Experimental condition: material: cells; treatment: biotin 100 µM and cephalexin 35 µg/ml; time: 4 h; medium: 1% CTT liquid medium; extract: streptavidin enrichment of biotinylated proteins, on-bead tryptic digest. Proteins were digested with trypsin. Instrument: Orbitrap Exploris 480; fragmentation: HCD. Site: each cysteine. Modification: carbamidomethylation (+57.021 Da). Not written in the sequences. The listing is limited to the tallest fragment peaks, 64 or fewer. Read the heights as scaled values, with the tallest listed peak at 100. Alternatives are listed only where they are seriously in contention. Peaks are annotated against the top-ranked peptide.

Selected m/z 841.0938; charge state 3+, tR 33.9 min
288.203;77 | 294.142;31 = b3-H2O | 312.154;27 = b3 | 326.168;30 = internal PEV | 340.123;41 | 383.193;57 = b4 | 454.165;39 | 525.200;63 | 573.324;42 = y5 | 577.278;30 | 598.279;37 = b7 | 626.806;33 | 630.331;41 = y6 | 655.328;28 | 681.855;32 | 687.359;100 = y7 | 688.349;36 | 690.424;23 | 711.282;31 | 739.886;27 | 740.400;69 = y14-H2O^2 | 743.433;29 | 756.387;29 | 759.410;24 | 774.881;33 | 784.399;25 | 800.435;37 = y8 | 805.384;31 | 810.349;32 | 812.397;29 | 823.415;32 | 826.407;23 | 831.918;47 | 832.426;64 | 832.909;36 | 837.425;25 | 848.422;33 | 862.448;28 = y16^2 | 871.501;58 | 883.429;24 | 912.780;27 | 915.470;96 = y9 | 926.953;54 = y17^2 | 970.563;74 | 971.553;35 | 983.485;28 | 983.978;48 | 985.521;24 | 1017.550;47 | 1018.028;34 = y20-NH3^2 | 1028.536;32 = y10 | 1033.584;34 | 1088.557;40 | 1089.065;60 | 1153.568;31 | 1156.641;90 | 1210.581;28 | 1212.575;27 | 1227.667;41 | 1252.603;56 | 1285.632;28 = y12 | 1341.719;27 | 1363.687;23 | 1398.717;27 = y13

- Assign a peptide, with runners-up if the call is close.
  [-17.0265]-QTVASGAAEPEVIEQIDIGGPAMVR 0.99
Another precursor seems to contribute: SDHNAWVQAVVADLR, 2+, precursor 840.93. Ions: b3 340.123; b4 454.165; b5 525.200; b6 711.282; y7 743.433; b7 810.349; y9 970.563; y10 1156.641; y11 1227.667; y12 1341.719